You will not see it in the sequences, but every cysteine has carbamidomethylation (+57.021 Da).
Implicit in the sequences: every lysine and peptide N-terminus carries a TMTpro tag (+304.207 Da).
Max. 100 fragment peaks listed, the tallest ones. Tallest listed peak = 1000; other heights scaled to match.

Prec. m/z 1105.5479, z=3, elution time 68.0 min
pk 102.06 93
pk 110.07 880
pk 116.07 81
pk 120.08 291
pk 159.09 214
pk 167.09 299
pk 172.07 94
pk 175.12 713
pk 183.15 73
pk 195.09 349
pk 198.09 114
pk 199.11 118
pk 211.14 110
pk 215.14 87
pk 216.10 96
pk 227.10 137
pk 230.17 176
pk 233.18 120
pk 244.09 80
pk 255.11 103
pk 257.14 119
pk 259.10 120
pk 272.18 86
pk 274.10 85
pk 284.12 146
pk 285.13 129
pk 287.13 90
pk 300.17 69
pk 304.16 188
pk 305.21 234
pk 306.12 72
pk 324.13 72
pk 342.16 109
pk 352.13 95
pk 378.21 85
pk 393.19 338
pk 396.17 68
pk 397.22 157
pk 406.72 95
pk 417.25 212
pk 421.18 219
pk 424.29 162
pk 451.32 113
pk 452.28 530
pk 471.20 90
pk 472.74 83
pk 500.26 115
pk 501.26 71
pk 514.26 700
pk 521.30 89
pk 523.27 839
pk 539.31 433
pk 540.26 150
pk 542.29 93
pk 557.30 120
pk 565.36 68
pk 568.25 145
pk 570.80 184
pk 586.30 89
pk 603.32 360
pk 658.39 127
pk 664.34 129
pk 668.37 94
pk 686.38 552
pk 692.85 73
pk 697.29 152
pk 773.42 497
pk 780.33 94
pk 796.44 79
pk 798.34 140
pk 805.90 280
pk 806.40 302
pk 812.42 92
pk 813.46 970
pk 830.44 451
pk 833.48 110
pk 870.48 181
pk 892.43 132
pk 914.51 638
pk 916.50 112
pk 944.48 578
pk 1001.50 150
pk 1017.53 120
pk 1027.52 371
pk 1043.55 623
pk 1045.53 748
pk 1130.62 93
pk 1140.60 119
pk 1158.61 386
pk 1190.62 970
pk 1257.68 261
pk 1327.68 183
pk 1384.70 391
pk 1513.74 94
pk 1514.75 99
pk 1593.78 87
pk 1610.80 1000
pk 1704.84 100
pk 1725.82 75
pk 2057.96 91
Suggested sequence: FSFSGNTLVSSSADPEGHFETPIWIER, 0.99
Modified residues: only the fixed ones | Elemental formula: C144[13C]7H221N35[15N]2O47 | Theoretical neutral mass: 3313.6216 Da | Mass error: +0.1 ppm | Matched intensity: 80% | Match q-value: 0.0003 | Measured neutral mass: 3313.622 Da | Residues whose order the peaks leave open: S10-A13, P22-I23
Assigned peaks:
102.06: imm. E
110.07: imm. H
120.08: imm. F
159.09: imm. W
167.09: GH-28 internal
172.07: GN internal
175.12: y1
183.15: PI-28 internal
195.09: GH internal
198.09: NT-18 internal
199.11: TP internal
211.14: PI internal
215.14: TL internal
216.10: NT internal
227.10: PE internal
257.14: HF-28 internal
259.10: SGN internal
272.18: IW-28 internal
274.10: SAD internal
284.12: ADP internal
285.13: HF internal
287.13: y2-17
300.17: IW internal
304.16: y2
305.21: intact tag
306.12: EGH-18 internal
324.13: EGH internal
342.16: GHF internal
397.22: PIW internal
417.25: y3
421.18: PEGH internal
424.29: a1
452.28: b1
471.20: EGHF internal
521.30: b2-18
539.31: b2
542.29: IWIE internal
568.25: PEGHF internal
586.30: y4-17
603.32: y4
658.39: a3
664.34: y10(2+)
668.37: b3-18
686.38: b3
692.85: y11(2+)
697.29: PEGHFE internal
773.42: b4
796.44: y6-17
805.90: y13(2+)
806.40: y13(2+) iso1
812.42: b5-18
813.46: y6
830.44: b5
914.51: y7
944.48: b6
1017.53: a7
1027.52: b7-18
1043.55: y8
1045.53: b7
1130.62: a8
1140.60: b8-18
1158.61: b8
1190.62: y9
1257.68: b9
1327.68: y10
1384.70: y11
1513.74: y12
1514.75: y12 iso1
1593.78: y13-17
1610.80: y13
1704.84: b14
1725.82: y14
2057.96: y18

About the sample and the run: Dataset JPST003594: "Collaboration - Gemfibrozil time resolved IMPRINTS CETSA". Species of origin: Homo sapiens. PC3 cells treated with gemfibrozil or DMSO, heat-challenged at several temperatures, soluble proteins digested, TMT16 labelled and pooled per temperature, fractionated offline, analysed on a Q Exactive. Experimental condition: strain: PC3; fraction: 12. Proteolytic enzyme: trypsin. Note that the data were acquired on Q Exactive with HCD fragmentation.